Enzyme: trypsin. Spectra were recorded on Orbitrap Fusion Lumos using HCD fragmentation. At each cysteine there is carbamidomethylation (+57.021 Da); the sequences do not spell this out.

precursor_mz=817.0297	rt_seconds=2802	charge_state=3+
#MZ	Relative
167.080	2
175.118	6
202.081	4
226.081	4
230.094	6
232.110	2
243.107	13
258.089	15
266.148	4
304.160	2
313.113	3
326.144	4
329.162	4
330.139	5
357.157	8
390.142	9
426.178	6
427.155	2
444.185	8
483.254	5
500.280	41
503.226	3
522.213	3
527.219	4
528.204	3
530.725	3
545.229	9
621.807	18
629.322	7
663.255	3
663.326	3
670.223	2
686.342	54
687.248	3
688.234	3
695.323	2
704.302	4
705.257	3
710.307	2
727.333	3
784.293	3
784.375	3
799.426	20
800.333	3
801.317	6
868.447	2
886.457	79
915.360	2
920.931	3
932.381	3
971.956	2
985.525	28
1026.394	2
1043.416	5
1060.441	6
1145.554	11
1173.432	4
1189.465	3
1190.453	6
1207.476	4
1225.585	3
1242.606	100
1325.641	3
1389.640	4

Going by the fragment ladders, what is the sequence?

Precursor (3+) at m/z 817.0297: neutral mass 2448.067 Da.

y series, C-terminal end first, starting from the mass of water plus a proton (19.018):
y1 175.118: +156.100 = R
y2 304.160: +129.042 = E
y4 500.280: +196.120 = a gap that fits P + V (order open)
y5 629.322: +129.042 = E
y6 686.342: +57.020 = G
y7 799.426: +113.084 = L/I
y8 886.457: +87.031 = S
y9 985.525: +99.068 = V
y10 1145.554: +160.029 = C(+57.02)
y11 1242.606: +97.052 = P
y12 1389.640: +147.034 = M(+15.99)
Remaining mass between the last y ion and MH+: 1059.43 = a gap, left open

The b ladder begins at 1.007 (a proton) and is read from the N-terminus:
b2 202.081: +201.074 = a gap that fits N + S (order open)
b3 330.139: +128.058 = Q
b4 444.185: +114.046 = N
b5 545.229: +101.044 = T
b6 705.257: +160.028 = C(+57.02)
b8 932.381: +227.124 = a gap that fits A + R, or L/I + N, or Q + V (order open)
b9 1060.441: +128.060 = Q
b10 1207.476: +147.035 = M(+15.99)

Putting the steps together: <201.074>QNTC<227.124>QM(+15.99)PCVSLGE<196.120>ER. This is not a full sequence. Each L may be isoleucine.

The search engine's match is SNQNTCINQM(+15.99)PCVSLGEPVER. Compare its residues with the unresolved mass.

- SN: calculated 201.075, observed 201.074
- IN: calculated 227.127, observed 227.124
- PV: calculated 196.121, observed 196.120
Total: 2448.083 Da calculated, 2448.067 Da from the precursor.

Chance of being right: 99%
Interpreted peaks:
y1: 175.118
b2: 202.081
int PC-28: 230.094
int NQ: 243.107
int PC: 258.089
y2: 304.160
b3-17: 313.113
b3: 330.139
int PCV: 357.157
int NQM(+15.99): 390.142
b4-17: 427.155
b4: 444.185
y4-17: 483.254
y4: 500.280
int INQM(+15.99): 503.226
b5-18: 527.219
b5-17: 528.204
b5: 545.229
y11^2: 621.807
y5: 629.322
y12-64^2: 663.326
y6: 686.342
b6-18: 687.248
b6-17: 688.234
y12^2: 695.323
b6: 705.257
y7: 799.426
b7-18: 800.333
b7-17: 801.317
y8-18: 868.447
y8: 886.457
b8-17: 915.360
b8: 932.381
y9: 985.525
b9-17: 1043.416
b9: 1060.441
y10: 1145.554
b10-18: 1189.465
b10-17: 1190.453
b10: 1207.476
y11-17: 1225.585
y11: 1242.606
y12-64: 1325.641
y12: 1389.640